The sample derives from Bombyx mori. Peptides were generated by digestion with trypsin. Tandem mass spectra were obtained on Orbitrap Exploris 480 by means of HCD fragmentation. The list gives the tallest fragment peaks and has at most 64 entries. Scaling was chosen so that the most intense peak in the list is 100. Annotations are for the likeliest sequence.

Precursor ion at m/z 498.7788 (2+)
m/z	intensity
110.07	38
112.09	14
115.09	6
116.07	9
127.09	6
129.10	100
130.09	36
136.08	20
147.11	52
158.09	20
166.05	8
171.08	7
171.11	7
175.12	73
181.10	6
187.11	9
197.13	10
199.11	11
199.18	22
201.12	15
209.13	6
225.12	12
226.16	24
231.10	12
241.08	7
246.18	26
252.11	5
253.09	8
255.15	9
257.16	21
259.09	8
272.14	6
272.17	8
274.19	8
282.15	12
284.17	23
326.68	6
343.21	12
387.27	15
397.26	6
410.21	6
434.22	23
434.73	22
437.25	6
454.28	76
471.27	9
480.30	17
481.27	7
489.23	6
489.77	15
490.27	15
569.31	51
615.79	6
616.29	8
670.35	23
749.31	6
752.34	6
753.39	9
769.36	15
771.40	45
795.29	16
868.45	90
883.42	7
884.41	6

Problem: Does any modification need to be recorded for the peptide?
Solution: Modifications to report: none.

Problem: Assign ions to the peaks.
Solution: imm(R-NH3) = 112.09; y(1)-NH3 = 158.09; y(1) = 175.12; b(2)-NH3 = 209.13; b(2) = 226.16; y(2)-NH3 = 255.15; y(2) = 272.17; y(6)-H2O++ = 326.68; y(3) = 343.21; y(8)++ = 434.73; precursor-H2O++ = 489.77; precursor-H2O++ isotope = 490.27; y(5) = 569.31; y(6) = 670.35; y(7)-H2O = 753.39; y(7) = 771.40; y(8) = 868.45

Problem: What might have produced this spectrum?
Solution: KPTTPEAPR (0.99)

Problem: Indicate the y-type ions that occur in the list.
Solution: y1, y2, y3, y5, y6, y7 and y8.

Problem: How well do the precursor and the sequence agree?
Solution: m/z (calc) = 498.7773; error = +3.1 ppm.